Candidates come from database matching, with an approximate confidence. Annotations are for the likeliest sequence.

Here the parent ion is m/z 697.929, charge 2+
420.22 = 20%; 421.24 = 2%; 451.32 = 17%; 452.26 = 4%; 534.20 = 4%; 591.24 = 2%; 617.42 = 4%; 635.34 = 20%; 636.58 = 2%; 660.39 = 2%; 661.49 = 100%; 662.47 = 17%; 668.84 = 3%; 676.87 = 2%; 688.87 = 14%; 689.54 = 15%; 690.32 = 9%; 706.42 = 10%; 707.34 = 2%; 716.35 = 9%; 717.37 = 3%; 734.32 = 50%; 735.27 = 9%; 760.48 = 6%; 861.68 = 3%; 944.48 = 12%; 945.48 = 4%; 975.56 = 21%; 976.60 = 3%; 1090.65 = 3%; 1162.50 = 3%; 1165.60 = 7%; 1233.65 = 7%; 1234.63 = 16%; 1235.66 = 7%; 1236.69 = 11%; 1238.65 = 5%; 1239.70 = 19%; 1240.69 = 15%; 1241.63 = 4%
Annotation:
- 451.32: y1
- 661.49: y3
- 760.48: y4
- 861.68: y5
- 975.56: y6
- 420.22: b1
- 534.20: b2
- 635.34: b3
- 734.32: b4
- 944.48: b6
- 617.42: b3-18
- 716.35: b4-18
- 706.42: a4
- 688.87: parent-18^2+
- 421.24: b1 isotope
- 452.26: y1 isotope
- 662.47: y3 isotope
- 735.27: b4 isotope
- 945.48: b6 isotope
- 976.60: y6 isotope
Rank 1: (+304.21)-DNTVPLK(+304.21)
Assignment confidence: 99%
Could also be: nothing close
Modified residues: a TMTpro tag on the N-terminus and a TMTpro tag on K7
Monoisotopic mass: 1393.8426 Da
Matched intensity: 70%
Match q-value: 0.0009
Protein: Bifunctional ligase/repressor BirA (birA, P06709)
Protein positions: 3-9

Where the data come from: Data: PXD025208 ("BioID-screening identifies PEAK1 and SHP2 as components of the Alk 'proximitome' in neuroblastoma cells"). organism=Homo sapiens. The sample: strain: neuroblastoma cell line expressing inducible ALK-BirA*; material: cells; extract: streptavidin pull-down of biotinylated proteins. Digestion enzyme: trypsin. Spectra from Orbitrap Fusion Lumos, fragmentation method CID. Low-resolution MS/MS; allow 0.5 m/z on fragment masses.